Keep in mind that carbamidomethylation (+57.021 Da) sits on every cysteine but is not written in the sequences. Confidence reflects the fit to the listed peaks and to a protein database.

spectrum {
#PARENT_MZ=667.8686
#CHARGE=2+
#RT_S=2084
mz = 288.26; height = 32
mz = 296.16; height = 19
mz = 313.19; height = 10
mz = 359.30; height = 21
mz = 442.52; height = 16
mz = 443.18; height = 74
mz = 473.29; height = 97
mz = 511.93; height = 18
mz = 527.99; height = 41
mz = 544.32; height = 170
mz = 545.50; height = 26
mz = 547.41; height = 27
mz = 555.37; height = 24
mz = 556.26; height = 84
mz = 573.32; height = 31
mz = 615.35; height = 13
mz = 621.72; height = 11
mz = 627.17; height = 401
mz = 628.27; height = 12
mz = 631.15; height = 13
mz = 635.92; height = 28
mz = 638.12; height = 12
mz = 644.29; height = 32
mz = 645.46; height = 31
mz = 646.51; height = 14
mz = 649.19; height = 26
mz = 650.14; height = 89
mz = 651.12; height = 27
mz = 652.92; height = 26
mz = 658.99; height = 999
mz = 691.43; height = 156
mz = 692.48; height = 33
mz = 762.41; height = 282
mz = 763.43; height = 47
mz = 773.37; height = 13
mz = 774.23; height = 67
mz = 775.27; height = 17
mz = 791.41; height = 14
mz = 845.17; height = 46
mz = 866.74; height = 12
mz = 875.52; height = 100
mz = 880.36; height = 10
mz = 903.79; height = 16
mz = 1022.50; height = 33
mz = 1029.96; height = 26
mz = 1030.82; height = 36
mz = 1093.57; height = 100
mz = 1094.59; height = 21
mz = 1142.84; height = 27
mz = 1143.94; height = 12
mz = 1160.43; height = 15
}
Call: QLAM(+15.99)IAFANALR (0.99)
Explained intensity: 68%
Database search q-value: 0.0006
Measured neutral mass: 1333.723 Da
Residues whose order the peaks leave open: Q1-L2, L11-R12
Fragment assignments:
  288.26 y2
  359.30 y3
  473.29 y4
  544.32 y5
  691.43 y6
  762.41 y7
  875.52 y8
  1022.50 y9
  1093.57 y10
  547.41 y10(2+)
  573.32 b5
  644.29 b6
  791.41 b7
  296.16 b3-NH3
  443.18 b4-NH3
  555.37 b5-H2O
  556.26 b5-NH3
  773.37 b7-H2O
  658.99 precursor-H2O(2+)
  545.50 y5+i
  692.48 y6+i
  1094.59 y10+i

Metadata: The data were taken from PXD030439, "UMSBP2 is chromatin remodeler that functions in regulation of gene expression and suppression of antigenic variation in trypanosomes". The origin of the sample is Trypanosoma brucei. Sample details: material: cell lysate; treatment: affinity pull-down with TbUMSBP2 bait; extract: high-salt eluate, SDS-PAGE gel band, tryptic digest. The proteins underwent trypsin digestion. Fragmentation by CID; spectra measured on LTQ Orbitrap. Fragment masses are of low resolution, good to about 0.5 m/z.